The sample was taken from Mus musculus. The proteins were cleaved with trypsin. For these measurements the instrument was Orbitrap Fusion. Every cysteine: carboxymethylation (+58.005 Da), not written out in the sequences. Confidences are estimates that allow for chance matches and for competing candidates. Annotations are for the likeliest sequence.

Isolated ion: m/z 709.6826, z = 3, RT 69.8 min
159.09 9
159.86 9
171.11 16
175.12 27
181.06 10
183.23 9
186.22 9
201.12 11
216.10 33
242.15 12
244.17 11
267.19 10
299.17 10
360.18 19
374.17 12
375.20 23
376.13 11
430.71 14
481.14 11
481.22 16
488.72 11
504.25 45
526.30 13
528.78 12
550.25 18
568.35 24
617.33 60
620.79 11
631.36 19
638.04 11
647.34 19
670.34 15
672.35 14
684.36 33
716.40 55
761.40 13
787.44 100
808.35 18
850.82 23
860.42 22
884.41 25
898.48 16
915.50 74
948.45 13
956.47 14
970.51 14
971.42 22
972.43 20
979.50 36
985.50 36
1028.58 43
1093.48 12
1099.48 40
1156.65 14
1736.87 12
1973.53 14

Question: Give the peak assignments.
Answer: 175.12 is y1 +R, 375.20 is y3 +AE, 504.25 is y4 +E, 617.33 is y5 +L, 716.40 is y6 +V, 787.44 is y7 +A, 915.50 is y8 +Q, 1028.58 is y9 +L, 1156.65 is y10 +Q, 216.10 is b2 +SQ, 808.35 is b7, 971.42 is b8 +Y, 1099.48 is b9 +Q, 550.25 is b9^2, 898.48 is y8-17, 171.11 is internal AV, 242.15 is internal QL, 299.17 is internal QAV

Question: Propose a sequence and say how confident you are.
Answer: {"SQADKDYYQLQAVLEAER": "very high"}

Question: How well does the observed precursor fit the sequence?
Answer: The error is -1.0 ppm relative to the theoretical m/z of 709.6833.

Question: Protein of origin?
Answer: Rho-associated protein kinase 1 (Rock1, P70335), residues 597 to 614.

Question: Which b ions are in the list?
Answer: b2, b7, b8 and b9.

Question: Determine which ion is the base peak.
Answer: m/z 787.44 = y7; the last 7 residues (AVLEAER), charge 1+.